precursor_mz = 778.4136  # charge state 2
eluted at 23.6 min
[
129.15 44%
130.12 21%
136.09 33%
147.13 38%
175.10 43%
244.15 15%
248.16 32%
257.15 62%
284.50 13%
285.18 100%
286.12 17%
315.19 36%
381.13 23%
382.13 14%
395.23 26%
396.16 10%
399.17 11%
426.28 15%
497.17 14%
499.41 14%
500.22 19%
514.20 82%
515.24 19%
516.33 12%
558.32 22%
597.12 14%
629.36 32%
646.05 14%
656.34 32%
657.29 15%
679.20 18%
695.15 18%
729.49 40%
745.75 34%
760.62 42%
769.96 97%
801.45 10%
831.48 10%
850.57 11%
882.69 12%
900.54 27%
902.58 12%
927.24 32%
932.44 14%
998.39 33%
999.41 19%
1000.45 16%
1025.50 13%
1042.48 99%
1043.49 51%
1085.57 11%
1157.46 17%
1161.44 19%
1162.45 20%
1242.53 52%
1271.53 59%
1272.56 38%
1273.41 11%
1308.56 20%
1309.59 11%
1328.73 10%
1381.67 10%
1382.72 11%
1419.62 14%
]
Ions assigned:
175.10	y1
514.20	y4
801.45	y7
900.54	y8
1271.53	y11
1328.73	y12
285.18	b3
656.34	b6
1042.48	b10
1381.67	b13
399.17	y3-H2O
497.17	y4-NH3
499.41	y9-H2O(2+)
395.23	b4-H2O
1025.50	b10-NH3
257.15	a3
515.24	y4+i
657.29	b6+i
1043.49	b10+i
1272.56	y11+i
Sequence: ARGQQDVLSSPLER (90%)
Formula: C64H110N22O23; Theoretical neutral mass: 1554.8114 Da; Taxon: Mus musculus

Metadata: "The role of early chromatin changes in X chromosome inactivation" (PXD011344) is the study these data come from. Species: Mus musculus. Experimental condition: strain: TX1072 female embryonic stem cell line or derived clone; material: embryonic stem cell nuclear extract; extract: anti-FLAG immunoprecipitation, on-bead digest. Protease: trypsin. For these measurements the instrument was Orbitrap Fusion and fragmentation was done by HCD. Fragment tolerance: 0.5 m/z.